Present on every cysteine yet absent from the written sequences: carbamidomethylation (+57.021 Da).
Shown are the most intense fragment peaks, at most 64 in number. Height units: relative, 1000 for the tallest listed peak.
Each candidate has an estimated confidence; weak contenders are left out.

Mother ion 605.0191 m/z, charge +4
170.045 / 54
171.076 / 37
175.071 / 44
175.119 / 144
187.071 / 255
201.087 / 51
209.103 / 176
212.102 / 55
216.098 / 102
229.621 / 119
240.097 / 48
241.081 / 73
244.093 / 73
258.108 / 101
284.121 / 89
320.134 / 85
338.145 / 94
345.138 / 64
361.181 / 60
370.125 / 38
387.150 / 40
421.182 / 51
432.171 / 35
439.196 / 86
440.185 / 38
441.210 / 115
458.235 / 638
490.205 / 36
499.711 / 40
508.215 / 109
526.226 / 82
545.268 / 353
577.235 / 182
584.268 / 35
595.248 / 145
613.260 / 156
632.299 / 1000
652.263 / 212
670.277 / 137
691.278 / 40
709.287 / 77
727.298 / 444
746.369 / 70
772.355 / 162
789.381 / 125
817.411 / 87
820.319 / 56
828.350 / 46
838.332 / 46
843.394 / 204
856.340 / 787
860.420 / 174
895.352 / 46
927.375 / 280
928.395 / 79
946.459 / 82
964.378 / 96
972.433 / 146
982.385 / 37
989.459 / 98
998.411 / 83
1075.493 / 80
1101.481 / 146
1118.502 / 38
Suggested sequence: HAETSSGGQ[Deamidated]AASSQEQAR[Deamidated]SSPGER, probability 0.99
PTMs: deamidation on Q9 and citrullination on R18; Elemental formula: C93H149N33O43; Precursor error: -0.6 ppm; Intensity explained: 81%; Bond coverage: 17 of 23; From protein: Filaggrin (FLG, P20930); Location: 1657-1680; Species: Homo sapiens; Observed mass: 2416.047 Da; Stretches of unproven order: H1-A2, S12-Q16, G22-E23
Matched peaks: {"175.12": "y1", "361.18": "y3", "458.24": "y4", "229.62": "y4(2+)", "545.27": "y5", "632.30": "y6", "789.38": "y7", "860.42": "y8", "209.10": "b2", "338.15": "b3", "439.20": "b4", "526.23": "b5", "613.26": "b6", "670.28": "b7", "727.30": "b8", "856.34": "b9", "927.38": "b10", "998.41": "b11", "499.71": "b11(2+)", "441.21": "y4-17", "772.36": "y7-17", "843.39": "y8-17", "320.13": "b3-18", "421.18": "b4-18", "508.22": "b5-18", "595.25": "b6-18", "652.26": "b7-18", "709.29": "b8-18", "838.33": "b9-18", "928.40": "b19-17(2+)", "828.35": "a9", "175.07": "int. SS", "187.07": "int. GQ[Deamidated]", "201.09": "int. AE", "216.10": "int. SQ", "240.10": "int. QE-18", "244.09": "int. GGQ[Deamidated]", "258.11": "int. QE", "345.14": "int. SQE", "432.17": "int. SSQE"}

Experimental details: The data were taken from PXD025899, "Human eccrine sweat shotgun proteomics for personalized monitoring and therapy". The sample under study is from Homo sapiens. Digestion was done with trypsin. Acquired on Q Exactive Plus. The software merged each recognised isotope cluster into one peak at charge 1.